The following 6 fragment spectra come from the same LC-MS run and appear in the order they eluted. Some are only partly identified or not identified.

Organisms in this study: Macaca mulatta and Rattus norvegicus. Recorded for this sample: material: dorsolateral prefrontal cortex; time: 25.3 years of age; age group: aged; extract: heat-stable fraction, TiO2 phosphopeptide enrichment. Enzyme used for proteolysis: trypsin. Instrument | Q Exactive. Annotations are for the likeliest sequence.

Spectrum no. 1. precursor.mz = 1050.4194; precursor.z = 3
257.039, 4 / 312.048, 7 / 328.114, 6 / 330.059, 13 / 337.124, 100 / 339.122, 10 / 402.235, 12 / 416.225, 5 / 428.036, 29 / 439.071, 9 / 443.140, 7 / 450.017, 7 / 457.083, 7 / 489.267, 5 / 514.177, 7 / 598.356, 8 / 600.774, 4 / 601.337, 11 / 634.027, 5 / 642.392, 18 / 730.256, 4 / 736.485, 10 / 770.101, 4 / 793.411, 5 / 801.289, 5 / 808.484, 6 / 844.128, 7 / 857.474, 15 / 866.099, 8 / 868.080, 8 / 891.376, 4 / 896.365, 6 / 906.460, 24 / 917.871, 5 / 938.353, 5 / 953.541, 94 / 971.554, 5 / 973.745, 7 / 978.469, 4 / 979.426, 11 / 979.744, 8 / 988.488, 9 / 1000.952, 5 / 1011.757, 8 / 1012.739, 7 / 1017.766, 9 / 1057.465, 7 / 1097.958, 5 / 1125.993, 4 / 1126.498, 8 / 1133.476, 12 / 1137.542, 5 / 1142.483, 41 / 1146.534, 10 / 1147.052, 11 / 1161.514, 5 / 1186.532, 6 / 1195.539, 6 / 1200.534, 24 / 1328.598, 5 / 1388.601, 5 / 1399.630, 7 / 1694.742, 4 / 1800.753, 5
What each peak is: 402.235 (y(4)), 601.337 (y(6) +AQ), 1200.534 (y(11)), 600.774 (y(11)^2), 1328.598 (y(13) +GA), 1399.630 (y(14) +A), 328.114 (b(3) +DPD), 443.140 (b(4) +D), 514.177 (b(5) +A), 730.256 (b(7) +SE), 801.289 (b(8) +A), 938.353 (b(9) +H), 1057.465 (y(21)-H3PO4^2), 1125.993 (y(22)-H3PO4^2), 1161.514 (y(23)-H3PO4^2), 1017.766 (parent-H3PO4^3), 1126.498 (y(22)-H3PO4^2 isotope)
Candidates:
  DPDDASEAHGS(ph)SSREEAGAPEEEDAQGPTK: very low, 35%
  DPDDASEAHGSSS(ph)REEAGAPEEEDAQGPTK: very low, 30%
  DPDDASEAHGSS(ph)SREEAGAPEEEDAQGPTK: very low, 30%

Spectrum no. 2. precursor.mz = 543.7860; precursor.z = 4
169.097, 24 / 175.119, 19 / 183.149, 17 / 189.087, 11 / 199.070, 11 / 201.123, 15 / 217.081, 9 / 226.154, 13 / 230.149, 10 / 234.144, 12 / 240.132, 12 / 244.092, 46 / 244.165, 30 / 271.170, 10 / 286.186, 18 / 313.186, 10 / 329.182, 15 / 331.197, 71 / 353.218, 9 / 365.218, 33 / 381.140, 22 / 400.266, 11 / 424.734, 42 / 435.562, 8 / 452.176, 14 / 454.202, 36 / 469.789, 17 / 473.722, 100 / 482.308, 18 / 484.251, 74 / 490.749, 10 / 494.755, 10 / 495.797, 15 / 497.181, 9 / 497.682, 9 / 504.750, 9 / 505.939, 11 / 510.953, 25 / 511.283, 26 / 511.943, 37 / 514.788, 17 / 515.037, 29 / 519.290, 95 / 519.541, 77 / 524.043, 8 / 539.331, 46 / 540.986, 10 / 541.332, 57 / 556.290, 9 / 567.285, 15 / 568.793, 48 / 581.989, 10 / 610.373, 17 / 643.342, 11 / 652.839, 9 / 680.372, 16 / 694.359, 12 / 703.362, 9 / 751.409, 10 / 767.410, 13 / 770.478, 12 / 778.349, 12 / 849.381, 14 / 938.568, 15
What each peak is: 234.144 (y(2) +SK), 331.197 (y(3) +P), 541.332 (y(5) +PL), 271.170 (y(5)^2), 770.478 (y(7) +TK), 938.568 (y(9) +PA), 469.789 (y(9)^2), 454.202 (b(4)), 313.186 (y(3)-H2O), 504.750 (b(9)-H3PO4^2), 568.793 (b(10)-H3PO4^2), 652.839 (b(12)-H3PO4^2), 703.362 (b(13)-H3PO4^2), 767.410 (b(14)-H3PO4^2), 519.290 (parent-H3PO4^4), 519.541 (parent-H3PO4^4 isotope)
Candidates:
  (pyro)-QRADSRES(ph)LKPATKPLPSK: low, 50%
  (pyro)-QRADS(ph)RESLKPATKPLPSK: low, 40%

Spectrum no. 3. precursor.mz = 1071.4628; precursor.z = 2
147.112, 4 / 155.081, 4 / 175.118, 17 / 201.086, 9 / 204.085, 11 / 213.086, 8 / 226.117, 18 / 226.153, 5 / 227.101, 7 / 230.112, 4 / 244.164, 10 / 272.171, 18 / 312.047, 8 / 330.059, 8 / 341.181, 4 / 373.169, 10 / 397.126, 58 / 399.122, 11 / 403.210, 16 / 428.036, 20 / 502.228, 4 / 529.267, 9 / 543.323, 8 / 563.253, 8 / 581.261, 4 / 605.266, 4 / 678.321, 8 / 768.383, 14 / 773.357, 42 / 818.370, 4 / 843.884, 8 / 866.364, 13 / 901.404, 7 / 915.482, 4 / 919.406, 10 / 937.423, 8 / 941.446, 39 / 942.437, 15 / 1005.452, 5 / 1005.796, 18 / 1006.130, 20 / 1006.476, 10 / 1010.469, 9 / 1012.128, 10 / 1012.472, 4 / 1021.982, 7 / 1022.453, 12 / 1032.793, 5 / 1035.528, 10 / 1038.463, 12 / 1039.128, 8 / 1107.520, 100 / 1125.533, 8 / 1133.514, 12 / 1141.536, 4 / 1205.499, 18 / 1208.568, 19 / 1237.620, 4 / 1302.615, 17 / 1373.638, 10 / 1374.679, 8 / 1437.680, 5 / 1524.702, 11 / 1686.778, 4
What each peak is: 175.118 (y(1) +R), 272.171 (y(2) +P), 403.210 (y(3) +M), 605.266 (y(5) +SD), 773.357 (y(7) +PA), 941.446 (y(9) +PA), 1205.499 (y(11) +PS(ph)), 373.169 (b(4)), 937.423 (b(9)), 1010.469 (y(10)-H3PO4), 1107.520 (y(11)-H3PO4), 1208.568 (y(12)-H3PO4), 1437.680 (y(14)-H3PO4), 1524.702 (y(15)-H3PO4), 155.081 (b(2)-H2O), 226.117 (b(3)-H2O), 502.228 (b(5)-H2O), 818.370 (b(8)-H2O), 919.406 (b(9)-H2O), 201.086 (internal-AE), 230.112 (internal-TQ)
Candidates:
  ATAEFSTQTPS(ph)PAPASDMPR: very high, 99%

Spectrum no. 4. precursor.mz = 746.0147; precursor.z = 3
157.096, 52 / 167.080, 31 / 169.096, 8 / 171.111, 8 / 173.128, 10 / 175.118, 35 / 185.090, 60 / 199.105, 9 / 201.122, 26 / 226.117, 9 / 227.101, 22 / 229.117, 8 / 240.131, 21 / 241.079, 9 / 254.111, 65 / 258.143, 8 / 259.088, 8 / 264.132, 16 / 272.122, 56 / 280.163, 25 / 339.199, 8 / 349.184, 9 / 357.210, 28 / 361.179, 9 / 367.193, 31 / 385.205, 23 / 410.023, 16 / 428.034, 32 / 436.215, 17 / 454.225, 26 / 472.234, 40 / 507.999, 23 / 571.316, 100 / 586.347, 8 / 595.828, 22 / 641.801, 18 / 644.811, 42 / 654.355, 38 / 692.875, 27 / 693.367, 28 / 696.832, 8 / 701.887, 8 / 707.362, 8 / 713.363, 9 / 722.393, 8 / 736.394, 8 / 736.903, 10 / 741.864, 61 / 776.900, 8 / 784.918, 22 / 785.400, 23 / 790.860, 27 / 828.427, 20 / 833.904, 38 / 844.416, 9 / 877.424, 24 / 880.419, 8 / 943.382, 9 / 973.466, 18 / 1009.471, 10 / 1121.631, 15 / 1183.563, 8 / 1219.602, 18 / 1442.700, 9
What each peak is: 175.118 (y(1) +R), 361.179 (y(3) +GE), 571.316 (y(5) +PL), 880.419 (y(7) +KT(ph)), 1009.471 (y(8) +E), 1219.602 (y(10) +PI), 790.860 (y(13)^2 +PPS(ph)), 185.090 (b(2) +SP), 272.122 (b(3) +S), 385.205 (b(4) +L), 472.234 (b(5) +S), 654.355 (y(6)-H3PO4), 1121.631 (y(10)-H3PO4), 644.811 (y(11)-H3PO4^2), 741.864 (y(13)-H3PO4^2), 833.904 (y(15)-H3PO4^2), 877.424 (y(16)-H3PO4^2), 167.080 (b(2)-H2O), 254.111 (b(3)-H2O), 367.193 (b(4)-H2O), 454.225 (b(5)-H2O), 157.096 (a(2)), 357.210 (a(4)), 171.111 (internal-LG), 173.128 (internal-SL-CO), 201.122 (internal-SL), 240.131 (internal-EK-H2O), 258.143 (internal-EK)
Candidates:
  SPSLSPSPPS(ph)PIEKT(ph)PLGER: low, 50%
  SPSLSPSPPS(ph)PLEKT(ph)PLGER: low, 50%

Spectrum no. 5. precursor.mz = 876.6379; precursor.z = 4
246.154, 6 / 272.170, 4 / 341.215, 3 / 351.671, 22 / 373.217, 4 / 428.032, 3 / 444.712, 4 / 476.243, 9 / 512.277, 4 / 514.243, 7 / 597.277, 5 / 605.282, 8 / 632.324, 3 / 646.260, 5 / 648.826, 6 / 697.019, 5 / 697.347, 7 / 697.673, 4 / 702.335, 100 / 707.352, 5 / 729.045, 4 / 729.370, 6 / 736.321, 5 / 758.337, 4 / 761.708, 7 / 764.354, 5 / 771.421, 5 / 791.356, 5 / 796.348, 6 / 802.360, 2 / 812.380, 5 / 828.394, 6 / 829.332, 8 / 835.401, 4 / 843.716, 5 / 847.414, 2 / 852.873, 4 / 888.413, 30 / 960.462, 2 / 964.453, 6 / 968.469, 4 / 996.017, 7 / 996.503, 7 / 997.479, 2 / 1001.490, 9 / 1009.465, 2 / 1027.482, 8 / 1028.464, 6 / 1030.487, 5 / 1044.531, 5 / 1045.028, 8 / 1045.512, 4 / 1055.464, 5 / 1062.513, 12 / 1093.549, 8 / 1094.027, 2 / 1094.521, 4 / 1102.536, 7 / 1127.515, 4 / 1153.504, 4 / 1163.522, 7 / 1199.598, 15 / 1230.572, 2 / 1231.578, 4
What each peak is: 246.154 (y(2) +AR), 476.243 (y(4) +TE), 605.282 (y(5) +E), 702.335 (y(6) +P), 351.671 (y(6)^2), 888.413 (y(7) +W), 444.712 (y(7)^2), 1001.490 (y(8) +L), 1102.536 (y(9) +T), 1199.598 (y(10) +P), 648.826 (y(11)^2 +P), 812.380 (b(7)-H2O), 1027.482 (b(9)-H3PO4), 514.243 (b(9)-H3PO4^2), 646.260 (b(11)-H3PO4^2)
Candidates:
  ERSEKEAQS(ph)PS(ph)PPHPVSM(ox)GPPTLWPETEAR: low, 60%
  ERS(ph)EKEAQSPS(ph)PPHPVSM(ox)GPPTLWPETEAR: very low, 15%
  ERSEKEAQS(ph)PSPPHPVS(ph)M(ox)GPPTLWPETEAR: very low, 5%

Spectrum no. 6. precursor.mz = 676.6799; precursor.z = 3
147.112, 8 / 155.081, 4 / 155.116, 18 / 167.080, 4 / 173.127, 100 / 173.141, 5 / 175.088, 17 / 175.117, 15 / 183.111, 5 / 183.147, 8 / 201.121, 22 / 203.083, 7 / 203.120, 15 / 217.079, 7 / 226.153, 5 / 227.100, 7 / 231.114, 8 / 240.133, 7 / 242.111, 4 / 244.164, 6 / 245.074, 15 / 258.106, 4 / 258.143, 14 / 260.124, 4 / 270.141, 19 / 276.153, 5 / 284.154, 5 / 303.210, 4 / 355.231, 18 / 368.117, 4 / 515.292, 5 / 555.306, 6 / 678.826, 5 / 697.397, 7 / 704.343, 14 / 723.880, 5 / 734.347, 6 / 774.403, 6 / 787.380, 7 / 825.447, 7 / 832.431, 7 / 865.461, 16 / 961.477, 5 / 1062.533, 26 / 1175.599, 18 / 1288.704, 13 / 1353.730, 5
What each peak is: 147.112 (y(1) +K), 276.153 (y(2) +E), 704.343 (y(6)), 832.431 (y(7) +K), 961.477 (y(8) +E), 1062.533 (y(9) +T), 1175.599 (y(10) +L), 1288.704 (y(11) +L), 723.880 (y(13)^2 +SA), 774.403 (y(14)^2 +T), 201.121 (b(2) +SI), 368.117 (b(3) +S(ph)), 258.143 (y(2)-H2O), 865.461 (y(16)-H3PO4^2), 183.111 (b(2)-H2O), 270.141 (b(3)-H3PO4), 173.127 (a(2)), 242.111 (internal-TSA-H2O), 260.124 (internal-TSA)
Candidates:
  SIS(ph)LTSALLTEKDAELEK: low, 50%
  SIS(ph)ITSALLTEKDAELEK: low, 50%